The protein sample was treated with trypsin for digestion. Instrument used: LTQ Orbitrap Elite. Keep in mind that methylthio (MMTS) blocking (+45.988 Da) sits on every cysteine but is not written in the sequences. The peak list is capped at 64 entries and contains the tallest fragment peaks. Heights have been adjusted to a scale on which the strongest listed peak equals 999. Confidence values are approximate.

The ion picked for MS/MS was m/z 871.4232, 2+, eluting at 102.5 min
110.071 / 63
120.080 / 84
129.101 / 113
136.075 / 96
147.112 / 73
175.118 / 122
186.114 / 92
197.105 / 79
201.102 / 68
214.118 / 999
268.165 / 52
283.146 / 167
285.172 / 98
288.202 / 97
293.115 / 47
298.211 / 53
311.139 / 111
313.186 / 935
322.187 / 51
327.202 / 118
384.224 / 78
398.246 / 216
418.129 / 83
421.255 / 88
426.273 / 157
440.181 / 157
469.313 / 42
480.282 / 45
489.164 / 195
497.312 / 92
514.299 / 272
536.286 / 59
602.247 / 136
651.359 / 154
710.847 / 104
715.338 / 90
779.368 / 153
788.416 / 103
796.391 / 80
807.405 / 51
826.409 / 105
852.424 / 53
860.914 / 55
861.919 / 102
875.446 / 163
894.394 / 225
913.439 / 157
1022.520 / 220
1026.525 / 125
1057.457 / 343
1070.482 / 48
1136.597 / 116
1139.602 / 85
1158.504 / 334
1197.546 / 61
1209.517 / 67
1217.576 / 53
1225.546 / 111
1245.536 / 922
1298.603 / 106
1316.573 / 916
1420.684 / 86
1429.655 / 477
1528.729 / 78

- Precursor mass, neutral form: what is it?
  Applying (m/z − 1.00728) × 2 yields 1740.832 Da.

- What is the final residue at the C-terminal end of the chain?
  R, that is, arginine.

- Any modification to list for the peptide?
  No, none.

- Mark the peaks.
  175.118: y1 +R; 322.187: y2 +F; 421.255: y3 +V; 536.286: y4 +D; 779.368: y6 +NE; 894.394: y7 +D; 1057.457: y8 +Y; 1158.504: y9 +T; 1245.536: y10 +S; 1316.573: y11 +A; 1429.655: y12 +L; 715.338: y12^2+; 1528.729: y13 +V; 214.118: b2 +VN; 313.186: b3 +V; 426.273: b4 +L; 497.312: b5 +A; 480.282: b5-17; 469.313: a5; 327.202: NVL internal; 120.080: imm F; 136.075: imm Y

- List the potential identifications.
  VNVLASTYDNEDVFR (confidence 0.99)

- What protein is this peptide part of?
  GLOBIN domain-containing protein (HPBE_LOCUS7986, A0A183FL83), residues 65 to 79.